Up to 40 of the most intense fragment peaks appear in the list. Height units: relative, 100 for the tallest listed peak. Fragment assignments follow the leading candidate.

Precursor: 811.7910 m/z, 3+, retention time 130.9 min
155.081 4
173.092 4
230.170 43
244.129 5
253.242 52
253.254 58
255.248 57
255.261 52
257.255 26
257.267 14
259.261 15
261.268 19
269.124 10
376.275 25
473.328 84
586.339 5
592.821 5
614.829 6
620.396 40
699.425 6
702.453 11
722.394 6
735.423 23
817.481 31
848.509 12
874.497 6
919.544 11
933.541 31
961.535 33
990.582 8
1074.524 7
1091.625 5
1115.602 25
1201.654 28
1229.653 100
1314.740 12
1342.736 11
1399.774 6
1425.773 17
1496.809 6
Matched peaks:
y1 +K[+229.1629] 376.275
y2 +P 473.328
y3 +F 620.396
y4 +D 735.423
y5 +L 848.509
y6 +A 919.544
y7 +A 990.582
y8 +T 1091.625
b2 +[+229.1629]-K[+229.1629]D 702.453
b3 +D 817.481
b4 +G 874.497
b5 +S 961.535
b7 +PG 1115.602
b8 +N 1229.653
b9 +I 1342.736
b10^2 +T 722.394
b10-H2O 1425.773
b11-H2O 1496.809
a5 933.541
a8 1201.654
a9 1314.740
int. PG 155.081
int. TA 173.092
int. TAA 244.129
int. PGN 269.124
whole tag 230.170
ID: [+229.1629]-K[+229.1629]DDGSPGNITAALDFPK[+229.1629]
Probability correct: 99%
PTMs: a TMT 6/10/11-plex tag on the N-terminus, a TMT 6/10/11-plex tag on K1 and a TMT 6/10/11-plex tag on K17 | Calculated monoisotopic mass: 2432.3520 Da | Mass error: -0.3 ppm | Intensity explained: 64% | Bonds covered: 14 of 16 | Neutral mass: 2432.351 Da | Residues whose order the peaks leave open: K1-D2, P6-G7

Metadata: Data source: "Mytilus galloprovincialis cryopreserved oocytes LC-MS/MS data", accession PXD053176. The sample comes from Mytilus galloprovincialis. Sample details: material: oocytes; multiplexed conditions: seawater control, DMSO 1.5 M, ethylene glycol 1.5 M, each cryoprotectant with flash freezing or monitored slow freezing; fraction: 5. Protease: trypsin. Instrument | LTQ Orbitrap Elite.